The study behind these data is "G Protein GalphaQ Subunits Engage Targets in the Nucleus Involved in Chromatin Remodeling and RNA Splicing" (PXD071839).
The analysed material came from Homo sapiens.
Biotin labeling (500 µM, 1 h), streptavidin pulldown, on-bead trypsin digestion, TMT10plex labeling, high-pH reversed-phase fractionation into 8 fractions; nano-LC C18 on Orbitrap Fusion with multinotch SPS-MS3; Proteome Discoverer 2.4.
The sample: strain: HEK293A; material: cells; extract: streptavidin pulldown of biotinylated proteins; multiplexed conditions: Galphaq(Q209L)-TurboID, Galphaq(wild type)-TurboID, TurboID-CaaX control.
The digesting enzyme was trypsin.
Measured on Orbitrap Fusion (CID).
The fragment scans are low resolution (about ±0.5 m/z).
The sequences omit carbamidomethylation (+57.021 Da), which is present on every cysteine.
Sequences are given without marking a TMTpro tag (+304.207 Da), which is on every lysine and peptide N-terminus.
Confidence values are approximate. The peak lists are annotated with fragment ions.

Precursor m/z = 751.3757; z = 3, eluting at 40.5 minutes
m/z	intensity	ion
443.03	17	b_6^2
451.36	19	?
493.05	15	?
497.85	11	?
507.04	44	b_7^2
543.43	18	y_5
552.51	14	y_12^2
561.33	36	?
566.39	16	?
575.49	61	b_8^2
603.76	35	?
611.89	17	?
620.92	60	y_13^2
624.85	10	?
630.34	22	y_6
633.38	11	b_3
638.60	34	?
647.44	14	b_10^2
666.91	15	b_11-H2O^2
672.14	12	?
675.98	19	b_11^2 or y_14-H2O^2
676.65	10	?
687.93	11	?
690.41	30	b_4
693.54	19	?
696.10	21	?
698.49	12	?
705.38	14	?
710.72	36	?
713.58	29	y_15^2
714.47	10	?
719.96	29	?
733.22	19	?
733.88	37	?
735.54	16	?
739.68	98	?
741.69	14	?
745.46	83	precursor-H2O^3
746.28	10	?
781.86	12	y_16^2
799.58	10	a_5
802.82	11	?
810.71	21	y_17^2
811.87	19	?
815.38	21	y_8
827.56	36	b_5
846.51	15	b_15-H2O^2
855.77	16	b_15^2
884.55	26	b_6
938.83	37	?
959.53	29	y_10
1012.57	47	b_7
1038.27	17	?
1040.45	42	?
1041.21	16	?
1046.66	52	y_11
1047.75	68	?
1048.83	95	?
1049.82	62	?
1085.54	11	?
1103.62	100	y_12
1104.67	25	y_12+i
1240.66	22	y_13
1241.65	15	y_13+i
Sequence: QSLGHGQHGSGSGQSPSPSR
Assignment confidence: 0.99
Share of listed intensity explained: 49%; Cleavages seen: 11 of 19; Protein match: Hornerin (HRNR, Q86YZ3); Organism: Homo sapiens; Order not shown by the fragments: Q1-L3, G11-S12, G13-Q14, P16-R20